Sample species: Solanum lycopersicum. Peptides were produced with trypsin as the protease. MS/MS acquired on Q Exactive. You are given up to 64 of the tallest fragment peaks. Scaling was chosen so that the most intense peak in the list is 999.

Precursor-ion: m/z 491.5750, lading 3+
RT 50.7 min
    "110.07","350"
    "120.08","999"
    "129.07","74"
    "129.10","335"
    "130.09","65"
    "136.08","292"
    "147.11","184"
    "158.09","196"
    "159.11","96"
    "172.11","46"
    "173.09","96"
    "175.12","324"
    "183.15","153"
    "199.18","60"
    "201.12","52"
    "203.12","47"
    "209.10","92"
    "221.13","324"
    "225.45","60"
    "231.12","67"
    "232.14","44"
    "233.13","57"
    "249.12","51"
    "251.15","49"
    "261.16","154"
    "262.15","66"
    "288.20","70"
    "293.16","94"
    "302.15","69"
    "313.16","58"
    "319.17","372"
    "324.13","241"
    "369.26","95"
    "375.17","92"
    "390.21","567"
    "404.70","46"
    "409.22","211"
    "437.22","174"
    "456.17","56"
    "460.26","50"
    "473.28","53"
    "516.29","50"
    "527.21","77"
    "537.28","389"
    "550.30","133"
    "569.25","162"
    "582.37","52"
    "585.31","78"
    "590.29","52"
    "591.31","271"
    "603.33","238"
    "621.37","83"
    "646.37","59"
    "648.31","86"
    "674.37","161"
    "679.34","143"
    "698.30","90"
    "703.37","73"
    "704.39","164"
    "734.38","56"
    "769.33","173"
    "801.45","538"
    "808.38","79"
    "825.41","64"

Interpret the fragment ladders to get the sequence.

Precursor record: m/z 491.5750 | charge 3+ | neutral mass 1471.703 Da.

y ladder from the C-terminus, baseline water + proton = 19.018:
y1 175.12: +156.10 = R
y2 232.14: +57.02 = G
y3 319.17: +87.03 = S
y4 390.21: +71.04 = A
y5 537.28: +147.07 = F
From the last y ion to the whole peptide (MH+): 935.43 = residues not identified by this step

Reading the b ions from the N-terminus, with a proton (1.007) as the start:
b(n) 437.22: +436.21 = residues not identified by this step
b(n) 550.30: +113.08 = L/I
b(n) 679.34: +129.04 = E
b(n) 808.38: +129.04 = E

Joining the ladders at b 808.38 and y 537.28: 128.06 = Q

These singly charged ions give only part of the sequence: [gap 436.21]LEEQFASGR. Read L as L or I.

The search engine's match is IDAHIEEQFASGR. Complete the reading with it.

IDAH accounts for the 436.21 gap (calc. 436.207).
Peptide mass: 1471.706 Da (calculated).

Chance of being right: 99%
Peaks accounted for:
120.08 → F immonium
390.21 → y4
537.28 → y5
319.17 → y3
110.07 → H immonium
175.12 → y1
324.13 → internal DAH
409.22 → a4
158.09 → y1-17
437.22 → b4
679.34 → b6
550.30 → b5
209.10 → internal AH
648.31 → y6-17
808.38 → b7
302.15 → y3-17
201.12 → a2
251.15 → internal HI
404.70 → b7^2+
232.14 → y2